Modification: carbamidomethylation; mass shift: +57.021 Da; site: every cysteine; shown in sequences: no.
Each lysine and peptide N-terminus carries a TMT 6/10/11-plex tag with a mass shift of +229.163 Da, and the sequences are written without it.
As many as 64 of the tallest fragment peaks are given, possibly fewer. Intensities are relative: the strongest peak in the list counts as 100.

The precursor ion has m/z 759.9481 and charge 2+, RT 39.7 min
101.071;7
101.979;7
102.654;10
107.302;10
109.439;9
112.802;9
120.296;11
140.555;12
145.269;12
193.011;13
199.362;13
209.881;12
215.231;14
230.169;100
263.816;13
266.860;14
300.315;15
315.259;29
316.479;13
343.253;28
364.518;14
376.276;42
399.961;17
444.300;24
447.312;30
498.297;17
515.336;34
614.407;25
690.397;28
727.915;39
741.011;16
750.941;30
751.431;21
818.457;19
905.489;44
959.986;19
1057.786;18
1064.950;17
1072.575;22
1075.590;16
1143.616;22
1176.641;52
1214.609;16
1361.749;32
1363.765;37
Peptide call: ITAVSQNEAK
Est. probability: 0.99
Monoisotopic mass: 1517.8819 Da
Mass error: -0.2 ppm
Bond coverage: 8 of 9
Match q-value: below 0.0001
Taxon: Felis catus
Precursor neutral mass: 1517.882 Da
Ions assigned: 101.071 immonium Q, 230.169 cleaved tag, 315.259 a1, 343.253 b1, 376.276 y1, 444.300 b2, 447.312 y2, 515.336 b3, 614.407 b4, 690.397 y4, 750.941 precursor-H2O^2, 751.431 precursor-NH3^2, 818.457 y5, 905.489 y6, 1072.575 b8, 1075.590 y8, 1143.616 b9, 1176.641 y9

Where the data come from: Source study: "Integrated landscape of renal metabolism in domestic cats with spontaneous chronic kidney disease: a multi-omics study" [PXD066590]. Sample from Felis catus. Recorded for this sample: material: kidney cortex. Proteins were proteolysed with trypsin. MS instrument: Orbitrap Fusion Lumos.